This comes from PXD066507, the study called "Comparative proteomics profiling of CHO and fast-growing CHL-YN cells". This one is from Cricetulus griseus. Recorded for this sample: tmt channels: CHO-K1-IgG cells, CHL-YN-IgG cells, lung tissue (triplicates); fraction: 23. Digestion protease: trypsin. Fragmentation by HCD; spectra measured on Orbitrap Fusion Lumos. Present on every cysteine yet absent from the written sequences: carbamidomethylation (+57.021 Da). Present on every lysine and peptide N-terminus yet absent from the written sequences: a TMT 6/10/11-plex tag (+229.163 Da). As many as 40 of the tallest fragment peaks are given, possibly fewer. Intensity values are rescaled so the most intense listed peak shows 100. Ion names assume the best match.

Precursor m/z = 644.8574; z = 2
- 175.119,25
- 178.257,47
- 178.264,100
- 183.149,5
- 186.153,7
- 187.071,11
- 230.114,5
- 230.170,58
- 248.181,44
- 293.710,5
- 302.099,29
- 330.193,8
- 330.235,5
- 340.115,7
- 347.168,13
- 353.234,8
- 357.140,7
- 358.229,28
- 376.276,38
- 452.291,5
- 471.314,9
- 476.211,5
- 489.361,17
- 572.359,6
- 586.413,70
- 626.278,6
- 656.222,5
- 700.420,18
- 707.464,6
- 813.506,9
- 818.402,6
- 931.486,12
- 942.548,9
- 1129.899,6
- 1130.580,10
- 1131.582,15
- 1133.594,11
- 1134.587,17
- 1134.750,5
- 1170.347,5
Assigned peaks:
175.119  y1
347.168  y3
476.211  y4
818.402  y7
931.486  y8
358.229  b1
471.314  b2
572.359  b3
700.420  b4
813.506  b5
942.548  b6
330.235  a1
302.099  int(EGD)
230.170  whole tag
Proposed peptide: QITQLEGDR
ID confidence: near certain, 99%
Elemental formula: C51[13C]4H94N15[15N]O19
Mass error: +1.3 ppm
Stretches of unproven order: G7-D8